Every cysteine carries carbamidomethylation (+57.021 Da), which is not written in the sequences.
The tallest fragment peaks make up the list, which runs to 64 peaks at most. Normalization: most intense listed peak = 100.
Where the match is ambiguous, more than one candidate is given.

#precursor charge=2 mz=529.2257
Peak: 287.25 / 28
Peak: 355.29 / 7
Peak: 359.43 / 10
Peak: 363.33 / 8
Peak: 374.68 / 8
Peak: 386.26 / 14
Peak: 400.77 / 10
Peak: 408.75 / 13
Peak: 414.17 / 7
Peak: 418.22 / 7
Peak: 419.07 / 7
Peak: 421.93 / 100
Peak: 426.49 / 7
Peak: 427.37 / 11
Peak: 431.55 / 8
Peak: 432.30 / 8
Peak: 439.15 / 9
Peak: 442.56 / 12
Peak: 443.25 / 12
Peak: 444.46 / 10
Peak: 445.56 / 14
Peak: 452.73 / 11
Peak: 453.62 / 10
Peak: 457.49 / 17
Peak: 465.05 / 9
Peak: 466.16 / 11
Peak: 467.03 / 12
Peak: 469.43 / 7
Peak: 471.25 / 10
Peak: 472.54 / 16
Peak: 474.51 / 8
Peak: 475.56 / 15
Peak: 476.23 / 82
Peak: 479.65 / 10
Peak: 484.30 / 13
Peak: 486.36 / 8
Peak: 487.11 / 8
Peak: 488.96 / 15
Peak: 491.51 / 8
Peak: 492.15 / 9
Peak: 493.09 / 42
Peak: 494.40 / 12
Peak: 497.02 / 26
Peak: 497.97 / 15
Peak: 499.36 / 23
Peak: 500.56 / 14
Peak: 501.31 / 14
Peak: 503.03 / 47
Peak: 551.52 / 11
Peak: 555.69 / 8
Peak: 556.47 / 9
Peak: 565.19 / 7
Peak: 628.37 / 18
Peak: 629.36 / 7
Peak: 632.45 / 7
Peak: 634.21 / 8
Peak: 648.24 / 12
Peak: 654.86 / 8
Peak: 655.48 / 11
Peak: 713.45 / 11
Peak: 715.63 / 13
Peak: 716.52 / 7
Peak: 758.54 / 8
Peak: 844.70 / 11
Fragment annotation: none
Potential peptides: none found
Observed mass: 1056.437 Da

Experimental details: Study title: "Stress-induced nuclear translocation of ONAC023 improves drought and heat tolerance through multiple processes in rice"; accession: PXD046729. The sample was taken from Oryza sativa. Sample details: strain: Zhonghua 11 (japonica); material: seedlings; extract: anti-FLAG immunoprecipitation, in-gel trypsin digest. Mass spectrometer: LTQ Orbitrap Velos. Fragment m/z values are accurate only to about 0.5.